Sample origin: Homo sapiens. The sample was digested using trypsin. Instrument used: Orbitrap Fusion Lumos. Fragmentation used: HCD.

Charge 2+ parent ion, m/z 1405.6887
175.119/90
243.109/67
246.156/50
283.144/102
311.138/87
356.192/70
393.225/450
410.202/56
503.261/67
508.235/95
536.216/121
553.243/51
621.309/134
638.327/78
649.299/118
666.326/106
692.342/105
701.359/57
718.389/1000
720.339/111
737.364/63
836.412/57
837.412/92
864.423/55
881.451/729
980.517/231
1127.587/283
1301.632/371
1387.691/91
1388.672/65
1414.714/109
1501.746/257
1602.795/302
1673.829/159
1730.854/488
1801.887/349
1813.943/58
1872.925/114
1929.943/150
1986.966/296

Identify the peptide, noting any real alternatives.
{"YFAGNLASGGAAGATSLC(pam)FVYPLDFAR": "90%"}

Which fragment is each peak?
y1 (175.119), int AGN (243.109), y2 (246.156), a2 (283.144), b2 (311.138), int AGNL (356.192), y3 (393.225), b5-17 (536.216), b5 (553.243), a6 (638.327), b6-17 (649.299), b6 (666.326), y6-17 (701.359), y6 (718.389), b7-17 (720.339), b7 (737.364), y14(2+) (837.412), y7-17 (864.423), y7 (881.451), y8 (980.517), y9 (1127.587), y10 (1301.632), y11 (1414.714), y12 (1501.746), y13 (1602.795), y14 (1673.829), y15 (1730.854), y16 (1801.887), y17 (1872.925), y19 (1986.966)

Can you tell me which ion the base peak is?
It is y6 at m/z 718.389: the last 6 residues (PLDFAR), charge 1+.

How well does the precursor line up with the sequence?
Calculation gives m/z 1405.6840, hence an error of +3.4 ppm.

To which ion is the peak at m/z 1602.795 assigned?
m/z 1602.795 is assigned as y13, that is, the last 13 residues (TSLCFVYPLDFAR), charge 1+.